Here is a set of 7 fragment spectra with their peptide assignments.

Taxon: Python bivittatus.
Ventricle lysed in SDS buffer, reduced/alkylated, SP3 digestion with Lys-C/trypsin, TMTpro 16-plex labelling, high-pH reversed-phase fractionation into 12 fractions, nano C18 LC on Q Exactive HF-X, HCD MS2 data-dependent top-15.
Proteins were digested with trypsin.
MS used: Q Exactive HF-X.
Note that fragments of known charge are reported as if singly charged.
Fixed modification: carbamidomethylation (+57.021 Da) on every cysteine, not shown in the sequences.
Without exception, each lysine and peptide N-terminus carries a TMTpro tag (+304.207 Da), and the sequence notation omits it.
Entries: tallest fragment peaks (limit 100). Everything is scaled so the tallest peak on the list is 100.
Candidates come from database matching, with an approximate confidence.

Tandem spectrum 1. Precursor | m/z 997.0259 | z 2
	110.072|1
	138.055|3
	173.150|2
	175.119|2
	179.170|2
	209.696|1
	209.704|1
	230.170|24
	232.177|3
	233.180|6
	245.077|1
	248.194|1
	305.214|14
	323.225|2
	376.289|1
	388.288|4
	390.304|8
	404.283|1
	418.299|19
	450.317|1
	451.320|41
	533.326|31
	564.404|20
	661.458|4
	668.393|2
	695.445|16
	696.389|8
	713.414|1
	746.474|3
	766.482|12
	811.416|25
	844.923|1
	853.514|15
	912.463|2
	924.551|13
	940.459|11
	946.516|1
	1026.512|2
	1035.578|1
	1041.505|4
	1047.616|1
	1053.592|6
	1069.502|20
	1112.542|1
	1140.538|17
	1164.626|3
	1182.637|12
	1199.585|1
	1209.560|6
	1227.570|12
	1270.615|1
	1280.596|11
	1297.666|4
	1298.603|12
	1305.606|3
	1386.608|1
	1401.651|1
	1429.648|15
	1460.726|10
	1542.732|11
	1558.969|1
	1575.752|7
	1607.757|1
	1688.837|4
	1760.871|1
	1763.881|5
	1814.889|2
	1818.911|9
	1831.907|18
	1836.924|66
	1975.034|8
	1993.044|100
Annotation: {"451.320": "y1", "564.404": "y2", "695.445": "y3", "766.482": "y4", "853.514": "y5", "924.551": "y6", "1053.592": "y7", "1182.637": "y8", "1297.666": "y9", "1460.726": "y10", "1575.752": "y11", "418.299": "b1", "533.326": "b2", "696.389": "b3", "811.416": "b4", "940.459": "b5", "1069.502": "b6", "1140.538": "b7", "1227.570": "b8", "1298.603": "b9", "1429.648": "b10", "1542.732": "b11", "1035.578": "y7-H2O", "1164.626": "y8-H2O", "1209.560": "b8-H2O", "1280.596": "b9-H2O", "390.304": "a1", "668.393": "a3", "912.463": "a5", "1041.505": "a6", "1112.542": "a7", "1270.615": "a9", "1401.651": "a10", "1993.044": "parent", "245.077": "int(DE)", "305.214": "whole tag"}
Top hit: LDYDEEASAMLK
Certainty: very high
Not ruled out: none close
Molecular formula: C75[13C]14H143N15[15N]4O29S
Intensity explained: 72%
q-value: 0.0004
Species: Python bivittatus
Observed mass: 1992.037 Da
Residues the ladder does not order: none

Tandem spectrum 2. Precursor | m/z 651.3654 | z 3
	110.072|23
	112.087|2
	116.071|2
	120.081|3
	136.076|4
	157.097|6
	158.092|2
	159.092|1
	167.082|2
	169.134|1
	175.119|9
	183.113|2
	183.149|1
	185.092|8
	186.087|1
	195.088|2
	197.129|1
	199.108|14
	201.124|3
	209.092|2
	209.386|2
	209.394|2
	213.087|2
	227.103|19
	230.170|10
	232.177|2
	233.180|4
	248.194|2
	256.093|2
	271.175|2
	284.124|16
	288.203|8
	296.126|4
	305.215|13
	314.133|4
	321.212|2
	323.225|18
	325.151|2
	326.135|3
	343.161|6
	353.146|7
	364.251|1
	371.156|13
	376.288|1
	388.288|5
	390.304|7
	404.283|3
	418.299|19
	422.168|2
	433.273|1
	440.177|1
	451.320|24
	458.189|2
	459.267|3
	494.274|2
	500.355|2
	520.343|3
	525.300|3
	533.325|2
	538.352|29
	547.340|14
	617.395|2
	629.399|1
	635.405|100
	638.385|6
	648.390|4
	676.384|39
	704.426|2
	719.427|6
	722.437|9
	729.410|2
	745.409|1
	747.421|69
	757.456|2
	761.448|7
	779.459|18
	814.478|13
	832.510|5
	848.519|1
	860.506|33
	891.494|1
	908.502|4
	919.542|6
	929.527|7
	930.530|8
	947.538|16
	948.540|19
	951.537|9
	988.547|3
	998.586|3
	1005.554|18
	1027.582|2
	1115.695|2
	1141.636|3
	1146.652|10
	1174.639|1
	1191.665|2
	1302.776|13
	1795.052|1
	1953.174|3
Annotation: {"451.320": "y1", "538.352": "y2", "635.405": "y3", "722.437": "y4", "779.459": "y5", "908.502": "y6", "1005.554": "y7", "418.299": "b1", "547.340": "b2", "676.384": "b3", "747.421": "b4", "860.506": "b5", "947.538": "b6", "520.343": "y2-H2O", "617.395": "y3-H2O", "704.426": "y4-H2O", "761.448": "y5-H2O", "494.274": "y7-H2O 2+", "729.410": "b4-H2O", "929.527": "b6-H2O", "390.304": "a1", "648.390": "a3", "719.427": "a4", "832.510": "a5", "919.542": "a6", "157.097": "int(SP-CO)", "167.082": "int(SP-H2O)", "183.113": "int(LS-H2O)", "185.092": "int(SP)", "199.108": "int(PE-CO)", "201.124": "int(LS)", "209.092": "int(PE-H2O)", "227.103": "int(PE)", "284.124": "int(PEG)", "296.126": "int(SPE-H2O)", "314.133": "int(SPE)", "371.156": "int(SPEG)", "305.215": "whole tag", "930.530": "b6-H2O isotope", "948.540": "b6 isotope"}
Top hit: IEEALSPEGSPSK
Certainty: very high
Not ruled out: none close
Molecular formula: C73[13C]14H144N16[15N]4O29
Intensity explained: 72%
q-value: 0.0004
Species: Python bivittatus
Observed mass: 1951.074 Da
Residues the ladder does not order: none

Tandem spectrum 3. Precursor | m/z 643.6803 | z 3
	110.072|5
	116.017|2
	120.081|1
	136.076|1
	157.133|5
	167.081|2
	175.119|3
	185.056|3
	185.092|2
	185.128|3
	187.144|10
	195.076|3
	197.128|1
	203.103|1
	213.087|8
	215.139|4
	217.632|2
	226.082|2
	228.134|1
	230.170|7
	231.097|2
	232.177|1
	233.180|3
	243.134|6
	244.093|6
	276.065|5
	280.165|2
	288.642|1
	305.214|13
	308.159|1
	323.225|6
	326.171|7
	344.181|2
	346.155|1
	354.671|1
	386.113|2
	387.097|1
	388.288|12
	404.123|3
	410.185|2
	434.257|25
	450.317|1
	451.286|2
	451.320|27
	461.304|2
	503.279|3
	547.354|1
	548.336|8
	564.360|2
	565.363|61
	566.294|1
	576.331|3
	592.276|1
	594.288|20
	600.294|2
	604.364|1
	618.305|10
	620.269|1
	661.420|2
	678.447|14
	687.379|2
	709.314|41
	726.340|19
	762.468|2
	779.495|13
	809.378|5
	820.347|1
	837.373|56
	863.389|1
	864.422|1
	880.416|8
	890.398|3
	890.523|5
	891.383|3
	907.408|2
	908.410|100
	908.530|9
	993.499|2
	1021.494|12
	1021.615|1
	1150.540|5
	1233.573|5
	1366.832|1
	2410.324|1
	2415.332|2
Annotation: {"451.320": "y1", "565.363": "y2", "678.447": "y3", "779.495": "y4", "908.530": "y5", "1021.615": "y6", "434.257": "b1", "594.288": "b2", "709.314": "b3", "837.373": "b4", "908.410": "b5", "1021.494": "b6", "1150.540": "b7", "547.354": "y2-H2O", "548.336": "y2-NH3", "661.420": "y3-NH3", "762.468": "y4-NH3", "890.523": "y5-H2O", "820.347": "b4-NH3", "890.398": "b5-H2O", "891.383": "b5-NH3", "1233.573": "b8-H2O", "566.294": "a2", "809.378": "a4", "880.416": "a5", "993.499": "a6", "157.133": "int(AI-CO)", "185.128": "int(AI)", "187.144": "int(TL-CO)", "197.128": "int(TL-H2O)", "203.103": "int(ET-CO)", "213.087": "int(ET-H2O)", "215.139": "int(TL)", "228.134": "int(LN)", "231.097": "int(ET)", "243.134": "int(IE)", "244.093": "int(DQ)", "276.065": "int(CD)", "326.171": "int(IET-H2O)", "344.181": "int(IET)", "404.123": "int(CDQ)", "305.214": "whole tag"}
Top hit: ECDQAIETLNK
Certainty: very high
Not ruled out: none close
Molecular formula: C69[13C]14H139N17[15N]4O28S
Intensity explained: 80%
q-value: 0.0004
Species: Python bivittatus
Observed mass: 1928.019 Da
Residues the ladder does not order: none

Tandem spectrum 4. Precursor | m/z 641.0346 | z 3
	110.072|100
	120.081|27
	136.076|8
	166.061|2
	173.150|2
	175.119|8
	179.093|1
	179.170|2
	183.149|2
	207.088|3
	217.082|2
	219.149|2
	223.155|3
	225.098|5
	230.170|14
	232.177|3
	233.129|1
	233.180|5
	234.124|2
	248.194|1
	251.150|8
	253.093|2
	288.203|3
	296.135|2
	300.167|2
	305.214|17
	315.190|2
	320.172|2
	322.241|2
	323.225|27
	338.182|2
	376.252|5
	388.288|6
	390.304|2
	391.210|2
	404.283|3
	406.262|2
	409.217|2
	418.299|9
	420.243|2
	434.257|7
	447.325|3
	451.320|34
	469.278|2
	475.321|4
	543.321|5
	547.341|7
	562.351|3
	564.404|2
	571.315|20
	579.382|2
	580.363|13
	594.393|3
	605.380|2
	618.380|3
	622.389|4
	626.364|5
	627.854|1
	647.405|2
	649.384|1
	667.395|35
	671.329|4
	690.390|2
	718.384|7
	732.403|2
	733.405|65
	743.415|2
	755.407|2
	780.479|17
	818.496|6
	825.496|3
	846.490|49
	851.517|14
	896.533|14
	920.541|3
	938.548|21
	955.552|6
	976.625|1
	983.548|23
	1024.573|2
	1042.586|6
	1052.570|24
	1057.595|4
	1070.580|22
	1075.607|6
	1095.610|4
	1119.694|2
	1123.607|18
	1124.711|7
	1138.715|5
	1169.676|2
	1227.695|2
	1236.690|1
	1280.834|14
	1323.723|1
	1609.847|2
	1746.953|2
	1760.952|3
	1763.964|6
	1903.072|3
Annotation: {"451.320": "y1", "580.363": "y2", "667.395": "y3", "780.479": "y4", "851.517": "y5", "938.548": "y6", "1075.607": "y7", "418.299": "b1", "547.341": "b2", "618.380": "b3", "733.405": "b4", "846.490": "b5", "983.548": "b6", "1070.580": "b7", "571.315": "b8 2+", "627.854": "b9 2+", "562.351": "y2-H2O", "649.384": "y3-H2O", "920.541": "y6-H2O", "1057.595": "y7-H2O", "1052.570": "b7-H2O", "1123.607": "b8-H2O", "1236.690": "b9-H2O", "1323.723": "b10-H2O", "390.304": "a1", "818.496": "a5", "955.552": "a6", "1042.586": "a7", "207.088": "int(HS-H2O)", "217.082": "int(SE)", "223.155": "int(LH-CO)", "225.098": "int(HS)", "251.150": "int(LH)", "296.135": "int(HSA)", "320.172": "int(LHS-H2O)", "338.182": "int(LHS)", "409.217": "int(LHSA)", "110.072": "Imm-H", "305.214": "whole tag"}
Top hit: LEADLHSALSEK
Certainty: very high
Not ruled out: none close
Molecular formula: C72[13C]14H143N17[15N]4O27
Intensity explained: 68%
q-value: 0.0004
Species: Python bivittatus
Observed mass: 1920.082 Da
Residues the ladder does not order: none

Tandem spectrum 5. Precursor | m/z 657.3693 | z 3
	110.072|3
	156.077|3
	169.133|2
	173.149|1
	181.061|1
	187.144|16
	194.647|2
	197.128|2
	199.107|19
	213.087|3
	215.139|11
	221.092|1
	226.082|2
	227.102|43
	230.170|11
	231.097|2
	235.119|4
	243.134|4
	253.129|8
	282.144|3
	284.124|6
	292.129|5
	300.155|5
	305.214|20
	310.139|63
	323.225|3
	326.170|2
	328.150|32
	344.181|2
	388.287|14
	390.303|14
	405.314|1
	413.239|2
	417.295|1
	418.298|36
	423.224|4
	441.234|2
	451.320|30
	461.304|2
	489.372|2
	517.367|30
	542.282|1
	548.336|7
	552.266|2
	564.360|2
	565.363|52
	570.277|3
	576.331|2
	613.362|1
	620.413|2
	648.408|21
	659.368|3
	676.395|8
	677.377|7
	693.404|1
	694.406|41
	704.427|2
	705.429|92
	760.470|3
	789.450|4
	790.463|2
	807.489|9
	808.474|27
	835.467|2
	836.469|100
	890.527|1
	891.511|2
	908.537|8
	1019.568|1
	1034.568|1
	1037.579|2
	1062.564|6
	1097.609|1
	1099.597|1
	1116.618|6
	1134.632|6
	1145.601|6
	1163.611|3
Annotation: {"451.320": "y1", "565.363": "y2", "694.406": "y3", "807.489": "y4", "908.537": "y5", "1037.579": "y6", "1134.632": "y7", "418.298": "b1", "517.367": "b2", "648.408": "b3", "705.429": "b4", "836.469": "b5", "1062.564": "b7", "1163.611": "b8", "548.336": "y2-NH3", "676.395": "y3-H2O", "677.377": "y3-NH3", "790.463": "y4-NH3", "890.527": "y5-H2O", "891.511": "y5-NH3", "1019.568": "y6-H2O", "1116.618": "y7-H2O", "1145.601": "b8-H2O", "390.303": "a1", "489.372": "a2", "620.413": "a3", "808.474": "a5", "1034.568": "a7", "187.144": "int(TL-CO)", "197.128": "int(TL-H2O)", "199.107": "int(PE-CO)", "213.087": "int(ET-H2O)", "215.139": "int(TL)", "227.102": "int(PE)", "231.097": "int(ET)", "243.134": "int(LE)", "310.139": "int(PET-H2O)", "326.170": "int(ETL-H2O)", "328.150": "int(PET)", "344.181": "int(ETL)", "441.234": "int(PETL)", "570.277": "int(PETLE)", "305.214": "whole tag"}
Top hit: IVMGMPETLENK
Certainty: very high
Not ruled out: none close
Molecular formula: C74[13C]14H150N16[15N]4O25S2
Intensity explained: 87%
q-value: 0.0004
Species: Python bivittatus
Observed mass: 1969.086 Da
Residues the ladder does not order: none

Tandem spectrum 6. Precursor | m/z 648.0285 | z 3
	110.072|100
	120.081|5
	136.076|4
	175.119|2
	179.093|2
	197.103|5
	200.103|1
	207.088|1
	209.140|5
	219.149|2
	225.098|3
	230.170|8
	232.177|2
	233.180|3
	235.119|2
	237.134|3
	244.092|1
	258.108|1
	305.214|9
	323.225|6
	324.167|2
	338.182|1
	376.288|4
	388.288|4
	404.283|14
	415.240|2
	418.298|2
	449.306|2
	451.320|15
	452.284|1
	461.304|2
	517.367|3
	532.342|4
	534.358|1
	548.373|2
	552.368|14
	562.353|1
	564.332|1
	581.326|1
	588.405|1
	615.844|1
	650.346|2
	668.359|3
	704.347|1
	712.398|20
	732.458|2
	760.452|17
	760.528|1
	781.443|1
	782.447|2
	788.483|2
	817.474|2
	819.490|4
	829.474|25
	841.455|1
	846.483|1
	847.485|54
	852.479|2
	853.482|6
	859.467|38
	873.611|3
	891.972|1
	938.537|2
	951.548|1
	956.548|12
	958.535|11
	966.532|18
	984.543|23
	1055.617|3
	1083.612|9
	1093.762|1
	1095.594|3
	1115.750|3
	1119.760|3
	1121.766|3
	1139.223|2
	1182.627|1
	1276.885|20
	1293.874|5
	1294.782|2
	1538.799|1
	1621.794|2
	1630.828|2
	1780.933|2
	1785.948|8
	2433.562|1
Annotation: {"451.320": "y1", "552.368": "y2", "712.398": "y3", "859.467": "y4", "958.535": "y5", "1095.594": "y6", "1182.627": "y7", "1538.799": "y11", "404.283": "b1", "461.304": "b2", "532.342": "b3", "760.452": "b5", "847.485": "b6", "984.543": "b7", "1083.612": "b8", "615.844": "b9 2+", "534.358": "y2-H2O", "841.455": "y4-H2O", "829.474": "b6-H2O", "966.532": "b7-H2O", "376.288": "a1", "732.458": "a5", "819.490": "a6", "956.548": "a7", "1055.617": "a8", "197.103": "int(SH-CO)", "207.088": "int(SH-H2O)", "209.140": "int(HV-CO)", "225.098": "int(SH)", "237.134": "int(HV)", "244.092": "int(GAD)", "324.167": "int(SHV)", "338.182": "int(LSH)", "110.072": "Imm-H", "120.081": "Imm-F", "305.214": "whole tag"}
Top hit: VGADLSHVFCTK
Certainty: very high
Not ruled out: none close
Molecular formula: C74[13C]14H142N18[15N]4O24S
Intensity explained: 76%
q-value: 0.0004
Species: Python bivittatus
Observed mass: 1941.064 Da
Residues the ladder does not order: D4-L5

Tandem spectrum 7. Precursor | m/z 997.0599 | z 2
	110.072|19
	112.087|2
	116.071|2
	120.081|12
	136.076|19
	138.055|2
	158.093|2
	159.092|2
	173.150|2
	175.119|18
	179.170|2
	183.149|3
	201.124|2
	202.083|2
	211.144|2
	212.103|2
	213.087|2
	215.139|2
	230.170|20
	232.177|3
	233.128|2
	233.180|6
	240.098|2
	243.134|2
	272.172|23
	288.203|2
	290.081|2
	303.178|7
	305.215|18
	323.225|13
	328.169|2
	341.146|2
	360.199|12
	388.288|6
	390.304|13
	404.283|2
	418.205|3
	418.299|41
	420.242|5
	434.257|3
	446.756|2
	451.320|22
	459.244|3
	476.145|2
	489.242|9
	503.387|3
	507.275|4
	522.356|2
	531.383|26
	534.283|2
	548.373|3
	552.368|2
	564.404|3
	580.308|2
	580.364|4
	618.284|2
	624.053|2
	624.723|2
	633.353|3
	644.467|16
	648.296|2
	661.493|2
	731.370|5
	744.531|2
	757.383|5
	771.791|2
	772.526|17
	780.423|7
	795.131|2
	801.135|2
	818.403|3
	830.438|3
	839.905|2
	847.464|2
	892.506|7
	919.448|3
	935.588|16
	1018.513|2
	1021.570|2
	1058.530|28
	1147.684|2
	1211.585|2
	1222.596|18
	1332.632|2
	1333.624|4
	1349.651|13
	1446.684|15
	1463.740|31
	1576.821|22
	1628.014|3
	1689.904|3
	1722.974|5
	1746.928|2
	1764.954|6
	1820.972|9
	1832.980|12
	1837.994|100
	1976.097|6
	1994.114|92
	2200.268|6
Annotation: {"175.119": "y1", "303.178": "y2", "360.199": "y3", "489.242": "y4", "618.284": "y5", "731.370": "y6", "830.438": "y7", "1058.530": "y9", "1349.651": "y11", "418.299": "b1", "531.383": "b2", "644.467": "b3", "772.526": "b4", "935.588": "b5", "158.093": "y1-NH3", "1332.632": "y11-NH3", "390.304": "a1", "503.387": "a2", "744.531": "a4", "328.169": "int(PMV)", "112.087": "Imm-R-NH3", "136.076": "Imm-Y", "305.215": "whole tag"}
Top hit: LILQYPMVLEEGQR
Certainty: very high
Not ruled out: none close
Molecular formula: C84[13C]7H150N20[15N]2O25S
Intensity explained: 32%
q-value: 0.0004
Species: Python bivittatus
Observed mass: 1992.105 Da
Residues the ladder does not order: P6-M7